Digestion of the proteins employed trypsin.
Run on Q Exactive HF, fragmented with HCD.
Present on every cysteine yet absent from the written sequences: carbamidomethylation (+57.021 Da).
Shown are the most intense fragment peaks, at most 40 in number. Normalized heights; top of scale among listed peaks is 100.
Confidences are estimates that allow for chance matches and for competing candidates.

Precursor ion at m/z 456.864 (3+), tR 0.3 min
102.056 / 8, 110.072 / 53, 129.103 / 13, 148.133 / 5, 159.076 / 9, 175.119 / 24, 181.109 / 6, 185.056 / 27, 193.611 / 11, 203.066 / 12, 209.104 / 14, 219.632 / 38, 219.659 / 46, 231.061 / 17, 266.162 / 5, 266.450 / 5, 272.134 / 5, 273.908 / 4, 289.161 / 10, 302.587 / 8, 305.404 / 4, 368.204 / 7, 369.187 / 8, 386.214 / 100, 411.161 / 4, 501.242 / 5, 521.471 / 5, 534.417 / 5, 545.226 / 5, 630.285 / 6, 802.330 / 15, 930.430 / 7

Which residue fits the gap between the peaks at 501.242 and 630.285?
With a residue mass of 129.043, glutamate (E) matches the gap of 129.043.

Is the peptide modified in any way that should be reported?
No, nothing to report.

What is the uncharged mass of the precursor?
1367.570 Da = 3 × (m/z − 1.00728).

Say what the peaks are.
y1 175.12
y2 289.16
y3 386.21
y3^2+ 193.61
y4 501.24
y5 630.29
y7 802.33
y8 930.43
b2 231.06
y2-NH3 272.13
y3-H2O 368.20
y3-NH3 369.19
a2 203.07
internal AH-CO 181.11
internal AH 209.10
internal HK 266.16
imm. E 102.06
imm. H 110.07

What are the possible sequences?
DDAHKGDEDPNR
Conf.: 0.99
Runners-up: none

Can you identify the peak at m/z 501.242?
The signal at m/z 501.242 is annotated y4: the last 4 residues (DPNR), charge 1+.

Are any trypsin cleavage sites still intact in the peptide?
Yes, 1; the enzyme did not cut after K5.